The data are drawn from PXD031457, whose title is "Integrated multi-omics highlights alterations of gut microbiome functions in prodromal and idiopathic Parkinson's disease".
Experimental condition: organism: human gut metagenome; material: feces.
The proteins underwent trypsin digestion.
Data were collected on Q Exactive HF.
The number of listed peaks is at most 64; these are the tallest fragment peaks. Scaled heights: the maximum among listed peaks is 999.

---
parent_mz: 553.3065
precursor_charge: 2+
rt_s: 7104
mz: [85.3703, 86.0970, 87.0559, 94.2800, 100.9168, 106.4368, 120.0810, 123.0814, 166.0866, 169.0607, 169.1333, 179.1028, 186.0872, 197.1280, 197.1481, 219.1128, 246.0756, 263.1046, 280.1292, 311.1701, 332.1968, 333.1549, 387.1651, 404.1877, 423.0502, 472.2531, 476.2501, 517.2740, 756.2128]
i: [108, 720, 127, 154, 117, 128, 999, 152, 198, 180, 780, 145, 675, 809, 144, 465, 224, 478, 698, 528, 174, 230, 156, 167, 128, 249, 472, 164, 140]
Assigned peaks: y1 +F = 166.0866, y2 +N = 280.1292, y4 +PV = 476.2501, b2 +GQ = 186.0872, b3 +F = 333.1549, b4 +A = 404.1877, b5 +L = 517.2740, y2-17 = 263.1046, b2-17 = 169.0607, b4-17 = 387.1651, int. PV-28 = 169.1333, int. PV = 197.1280, int. FA = 219.1128, int. PVN = 311.1701, int. FAL = 332.1968, imm L/I = 86.0970, imm N = 87.0559, imm F = 120.0810
Peptide: GQFALIPVNF
Match confidence: firm
Modifications: none
Molecular formula: C54H80N12O13
Calculated mass: 1104.5968 Da
Precursor error: +1.5 ppm
Matched intensity: 83%
Cleavages seen: 7 of 9
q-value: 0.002
Measured neutral mass: 1104.598 Da
Cleavage: one end was not made by the enzyme